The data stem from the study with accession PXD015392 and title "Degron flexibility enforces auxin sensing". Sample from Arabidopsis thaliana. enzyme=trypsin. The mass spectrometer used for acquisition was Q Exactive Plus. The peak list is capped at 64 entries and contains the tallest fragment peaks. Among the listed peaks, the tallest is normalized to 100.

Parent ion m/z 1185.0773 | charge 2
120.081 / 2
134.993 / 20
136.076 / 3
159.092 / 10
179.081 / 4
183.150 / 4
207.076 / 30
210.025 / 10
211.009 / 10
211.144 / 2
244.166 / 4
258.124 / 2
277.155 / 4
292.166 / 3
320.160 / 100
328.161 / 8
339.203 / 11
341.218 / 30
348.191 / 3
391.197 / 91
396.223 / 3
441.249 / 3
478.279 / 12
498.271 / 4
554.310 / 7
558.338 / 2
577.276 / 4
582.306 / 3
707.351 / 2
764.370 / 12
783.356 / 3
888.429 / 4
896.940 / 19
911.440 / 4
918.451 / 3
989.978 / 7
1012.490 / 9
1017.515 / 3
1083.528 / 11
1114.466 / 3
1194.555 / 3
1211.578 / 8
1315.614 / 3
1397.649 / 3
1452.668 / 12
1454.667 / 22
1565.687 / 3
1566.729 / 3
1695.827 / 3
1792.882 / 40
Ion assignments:
ion	m/z
y2 +PK	244.17
y3 +P	341.22
y4 +H	478.28
y7 +GGD	707.35
y8 +G	764.37
y9 +F	911.44
y10 +T	1012.49
y11 +A	1083.53
y12 +Q	1211.58
y13 +W	1397.65
y14 +G	1454.67
y16 +LQ	1695.83
y17 +P	1792.88
y17 2+	896.94
y18 2+ +W	989.98
b1 +[Carbamyl]-Y	207.08
b2 +I	320.16
b3 +A	391.20
b4 +W	577.28
y12-NH3	1194.56
y15-NH3	1565.69
y15-NH3 2+	783.36
y17-NH3 2+	888.43
a1	179.08
a2	292.17
internal PL-CO	183.15
internal PL	211.14
internal AW	258.12
internal PLQ	339.20
internal PLQG	396.22
internal PLQGW	582.31
imm(F)	120.08
imm(Y)	136.08
imm(W)	159.09
Top hit: [Carbamyl]-YIAWPLQGWQATFGGGDHPPK [90%]
PTMs: carbamylation on the N-terminus | Monoisotopic mass: 2368.1389 Da | Precursor error: +0.5 ppm | Bond coverage: 16 of 20 | Measured neutral mass: 2368.140 Da | Order taken from the database: L6-Q7, G15-D17, P20-K21